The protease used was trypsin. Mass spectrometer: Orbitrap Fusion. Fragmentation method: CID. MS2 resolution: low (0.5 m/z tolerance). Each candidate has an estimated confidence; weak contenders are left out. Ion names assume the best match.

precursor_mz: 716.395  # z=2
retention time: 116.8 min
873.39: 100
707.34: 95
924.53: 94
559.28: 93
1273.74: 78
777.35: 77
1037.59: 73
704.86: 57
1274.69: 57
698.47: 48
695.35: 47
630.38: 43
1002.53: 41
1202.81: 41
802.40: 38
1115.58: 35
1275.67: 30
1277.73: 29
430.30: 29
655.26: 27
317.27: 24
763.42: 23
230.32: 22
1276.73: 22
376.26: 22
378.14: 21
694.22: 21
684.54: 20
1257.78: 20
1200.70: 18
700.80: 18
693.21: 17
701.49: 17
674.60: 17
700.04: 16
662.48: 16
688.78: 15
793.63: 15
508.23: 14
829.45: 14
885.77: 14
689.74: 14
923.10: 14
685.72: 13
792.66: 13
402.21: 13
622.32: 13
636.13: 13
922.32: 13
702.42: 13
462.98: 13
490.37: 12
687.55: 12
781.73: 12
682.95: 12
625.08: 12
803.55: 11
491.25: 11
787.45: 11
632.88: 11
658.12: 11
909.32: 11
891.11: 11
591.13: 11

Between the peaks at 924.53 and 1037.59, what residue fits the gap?
Delta = 113.06; match: leucine or isoleucine (L/I) (residue mass 113.08).

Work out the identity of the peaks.
508.23 is y4, 655.26 is y5 +F, 802.40 is y6 +F, 873.39 is y7 +A, 1002.53 is y8 +E, 1115.58 is y9 +L, 317.27 is b1 +[TMT6plex]-S, 430.30 is b2 +L, 559.28 is b3 +E, 630.38 is b4 +A, 777.35 is b5 +F, 924.53 is b6 +F, 1037.59 is b7 +L, 1200.70 is b8 +Y, 1257.78 is b9 +G, 378.14 is y3-NH3, 490.37 is y4-H2O, 402.21 is a2 or y6++, 707.34 is prec-H2O++, 803.55 is y6 isotope

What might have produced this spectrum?
* [TMT6plex]-SLEAFFLYGR - high, 99%

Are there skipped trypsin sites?
Zero.

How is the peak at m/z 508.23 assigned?
The ion y4 gives the peak at m/z 508.23; it corresponds to the last 4 residues (LYGR), charge 1+.

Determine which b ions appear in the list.
b1, b2, b3, b4, b5, b6, b7, b8 and b9.